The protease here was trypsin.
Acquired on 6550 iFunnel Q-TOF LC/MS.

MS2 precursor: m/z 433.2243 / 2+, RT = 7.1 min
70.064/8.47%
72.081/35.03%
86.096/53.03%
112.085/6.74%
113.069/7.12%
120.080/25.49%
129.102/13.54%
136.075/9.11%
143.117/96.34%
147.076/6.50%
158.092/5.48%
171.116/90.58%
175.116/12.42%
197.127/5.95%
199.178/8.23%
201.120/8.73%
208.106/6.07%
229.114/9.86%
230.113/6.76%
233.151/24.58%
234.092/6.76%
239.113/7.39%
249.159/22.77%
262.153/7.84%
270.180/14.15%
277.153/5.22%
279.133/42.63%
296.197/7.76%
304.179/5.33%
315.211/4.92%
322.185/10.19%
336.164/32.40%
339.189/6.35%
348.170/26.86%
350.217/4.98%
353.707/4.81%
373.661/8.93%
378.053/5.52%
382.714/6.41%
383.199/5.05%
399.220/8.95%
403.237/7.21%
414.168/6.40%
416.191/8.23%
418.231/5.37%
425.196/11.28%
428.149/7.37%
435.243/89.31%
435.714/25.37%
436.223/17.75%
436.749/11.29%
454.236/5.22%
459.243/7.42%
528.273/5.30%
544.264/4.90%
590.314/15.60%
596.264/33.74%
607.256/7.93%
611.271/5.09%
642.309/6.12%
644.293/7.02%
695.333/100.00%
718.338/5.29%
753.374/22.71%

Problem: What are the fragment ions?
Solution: 695.333 [y5+], 143.117 [a2+], 171.116 [b2+], 72.081 [immonium V], 596.264 [y4+], 348.170 [y5++], 270.180 [b3+], 175.116 [y1+], 136.075 [immonium Y], 399.220 [b4+], 112.085 [immonium R-NH3], 158.092 [y1-NH3+], 528.273 [b5+]

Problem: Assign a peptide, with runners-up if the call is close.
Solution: AVVEEYR
Certainty: highly likely, 95%

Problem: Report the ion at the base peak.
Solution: m/z 695.333 is identified as y5+, representing the last 5 residues (VEEYR), charge 1+.

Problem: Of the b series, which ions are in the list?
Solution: b2, b3, b4 and b5.

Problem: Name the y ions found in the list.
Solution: y1, y4 and y5.

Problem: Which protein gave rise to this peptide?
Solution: Small ribosomal subunit protein uS15 (rpsO, G4T3D8), residues 10 to 16.